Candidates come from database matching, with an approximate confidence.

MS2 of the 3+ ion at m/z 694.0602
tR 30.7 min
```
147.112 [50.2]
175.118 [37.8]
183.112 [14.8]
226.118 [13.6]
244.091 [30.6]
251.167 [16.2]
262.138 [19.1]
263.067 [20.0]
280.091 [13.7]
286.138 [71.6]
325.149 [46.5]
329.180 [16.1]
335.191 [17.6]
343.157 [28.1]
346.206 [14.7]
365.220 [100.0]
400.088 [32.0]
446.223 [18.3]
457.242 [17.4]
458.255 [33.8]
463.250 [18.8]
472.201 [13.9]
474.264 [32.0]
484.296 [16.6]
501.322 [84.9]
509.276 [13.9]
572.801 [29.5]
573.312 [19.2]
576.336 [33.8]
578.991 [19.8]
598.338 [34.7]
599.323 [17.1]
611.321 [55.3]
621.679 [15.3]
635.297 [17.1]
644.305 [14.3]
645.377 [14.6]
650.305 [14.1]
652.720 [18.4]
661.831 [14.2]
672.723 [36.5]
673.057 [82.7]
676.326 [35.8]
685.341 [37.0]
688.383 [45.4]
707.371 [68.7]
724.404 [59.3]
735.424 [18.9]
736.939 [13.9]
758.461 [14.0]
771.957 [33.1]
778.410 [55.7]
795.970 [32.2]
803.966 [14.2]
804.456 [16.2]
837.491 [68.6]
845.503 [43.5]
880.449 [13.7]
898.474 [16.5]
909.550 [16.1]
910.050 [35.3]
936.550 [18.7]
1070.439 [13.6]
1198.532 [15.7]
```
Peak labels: y1 (147.112) | y3 (346.206) | y4 (474.264) | y5 (611.321) | y6 (724.404) | y7 (837.491) | y8 (936.550) | y13 2+ (795.970) | y14 2+ (845.503) | y15 2+ (909.550) | b2 (263.067) | b9 2+ (572.801) | b12 2+ (735.424) | y3-NH3 (329.180) | y4-NH3 (457.242) | y6-NH3 (707.371) | p-CH4SO 3+ (672.723) | p-NH3 3+ (688.383) | p-CH4SO 3+ M+1 (673.057)
Putative peptide: M(+15.99)DKVERLKQVLLHQQAK
Confidence: 0.99
Chemical formula: C90H158N28O26S | Monoisotopic mass: 2079.1623 Da | Bonds covered: 10 of 16 | Protein: Lactotransferrin (LTF, P02788) | Precursor neutral mass: 2079.159 Da

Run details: The sample is from Homo sapiens. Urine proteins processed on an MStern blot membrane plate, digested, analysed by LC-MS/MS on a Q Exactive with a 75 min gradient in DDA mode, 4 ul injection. The sample: material: urine; method: MStern blot, Q Exactive, 75 min gradient, DDA. Peptides were generated by digestion with trypsin. How were the ions fragmented? By HCD.